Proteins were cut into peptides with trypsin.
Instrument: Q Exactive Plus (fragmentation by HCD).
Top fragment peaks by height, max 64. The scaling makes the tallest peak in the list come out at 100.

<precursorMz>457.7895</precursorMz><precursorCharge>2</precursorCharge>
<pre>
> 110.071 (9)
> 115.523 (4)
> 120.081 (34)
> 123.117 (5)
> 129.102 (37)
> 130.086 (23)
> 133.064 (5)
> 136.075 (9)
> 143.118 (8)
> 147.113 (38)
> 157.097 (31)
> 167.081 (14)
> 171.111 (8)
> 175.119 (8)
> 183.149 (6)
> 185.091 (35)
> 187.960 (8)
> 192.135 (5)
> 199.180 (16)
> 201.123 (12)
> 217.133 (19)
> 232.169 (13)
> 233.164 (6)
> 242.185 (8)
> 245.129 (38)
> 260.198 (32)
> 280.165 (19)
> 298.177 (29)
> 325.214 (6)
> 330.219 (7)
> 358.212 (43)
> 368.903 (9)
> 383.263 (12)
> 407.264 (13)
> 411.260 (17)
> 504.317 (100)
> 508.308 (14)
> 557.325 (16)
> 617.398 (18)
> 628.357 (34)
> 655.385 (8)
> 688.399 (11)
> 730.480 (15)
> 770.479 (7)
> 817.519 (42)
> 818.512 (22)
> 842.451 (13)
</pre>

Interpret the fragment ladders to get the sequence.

Precursor neutral mass is 913.564 Da (m/z 457.7895, charge state 2+).

Start at 19.018 (water plus a proton) and follow the y series from the C-terminus:
y1 147.113: +128.095 = K
y2 260.198: +113.085 = L/I
y3 407.264: +147.066 = F
y4 504.317: +97.053 = P
y5 617.398: +113.081 = L/I
y6 730.480: +113.082 = L/I
y7 817.519: +87.039 = S
Final y -> MH+: 97.05 = P

Starting from a proton (1.007), the b series reads from the N-terminus:
b2 185.091: +184.084 = a gap that may be P + S (this step gives no order)
b3 298.177: +113.086 = L/I
b4 411.260: +113.083 = L/I
b5 508.308: +97.048 = P
b6 655.385: +147.077 = F
Difference between MH+ less water and the last b ion: 241.18 = a gap that may be K + L/I (this step gives no order)

Calculated mass 913.564 Da; matched peptide PSLLPFLK. The ladders do not distinguish L from I.

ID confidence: probable
Marked peaks: y1 at 147.113; y2 at 260.198; y3 at 407.264; y4 at 504.317; y5 at 617.398; y6 at 730.480; y7 at 817.519; b2 at 185.091; b3 at 298.177; b4 at 411.260; b5 at 508.308; b6 at 655.385; y1-18 at 129.102; y1-17 at 130.086; y2-18 at 242.185; b2-18 at 167.081; b3-18 at 280.165; a2 at 157.097; a4 at 383.263; int SL at 201.123; int PF-28 at 217.133; int PF at 245.129; int LPF at 358.212; imm F at 120.081